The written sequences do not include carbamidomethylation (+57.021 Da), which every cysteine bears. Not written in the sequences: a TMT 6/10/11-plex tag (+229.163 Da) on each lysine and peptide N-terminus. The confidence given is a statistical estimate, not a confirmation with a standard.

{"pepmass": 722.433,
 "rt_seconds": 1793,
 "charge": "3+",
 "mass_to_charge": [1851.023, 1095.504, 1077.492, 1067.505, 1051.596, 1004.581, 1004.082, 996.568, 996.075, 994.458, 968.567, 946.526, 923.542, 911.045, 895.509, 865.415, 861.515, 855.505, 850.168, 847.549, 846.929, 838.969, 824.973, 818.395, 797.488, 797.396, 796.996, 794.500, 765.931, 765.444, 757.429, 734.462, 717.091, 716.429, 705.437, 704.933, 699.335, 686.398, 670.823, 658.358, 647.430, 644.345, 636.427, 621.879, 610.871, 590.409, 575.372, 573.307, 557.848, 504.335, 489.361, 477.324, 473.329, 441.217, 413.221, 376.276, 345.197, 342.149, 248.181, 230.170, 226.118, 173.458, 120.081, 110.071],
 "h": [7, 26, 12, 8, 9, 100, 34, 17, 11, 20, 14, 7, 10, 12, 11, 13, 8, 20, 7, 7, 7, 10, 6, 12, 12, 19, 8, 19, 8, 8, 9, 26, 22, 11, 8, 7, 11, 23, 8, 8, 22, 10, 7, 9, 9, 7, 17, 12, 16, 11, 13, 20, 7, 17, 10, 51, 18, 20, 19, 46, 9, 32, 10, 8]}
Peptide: DVEALKQEASFLK, probability 99%
Mods: only the fixed ones | Formula: C90[13C]12H168N19[15N]3O28 | Monoisotopic mass: 2164.2712 Da | Protein match: Conserved oligomeric Golgi complex subunit 7 (COG7, P83436) | Taxon: Homo sapiens | Stretches of unproven order: A9-S10
Fragment matches: 376.276 [y1] | 230.170 [intact tag] | 686.398 [b8^2+] | 794.500 [y5] | 345.197 [b1] | 557.848 [b6^2+] | 489.361 [y2] | 573.307 [b3] | 911.045 [y12^2+] | 895.509 [b12^2+] | 716.429 [prec-18^3+] | 838.969 [b11^2+] | 120.081 [immonium F] | 923.542 [y6] | 644.345 [b4] | 621.879 [b7^2+] | 757.429 [b5] | 1051.596 [y7] | 796.996 [y10^2+] | 861.515 [y11^2+] | 705.437 [y8^2+ M+1] | 704.933 [y8^2+] | 636.427 [y3]

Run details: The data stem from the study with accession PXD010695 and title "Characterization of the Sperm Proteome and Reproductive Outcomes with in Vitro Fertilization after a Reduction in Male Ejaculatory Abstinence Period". The biological source of the sample is Homo sapiens. Conditions of this sample: material: sperm from semen; clinical group: normal. Digestion enzyme: trypsin. The peptide ions were fragmented by HCD; the mass spectrometer was Orbitrap Fusion.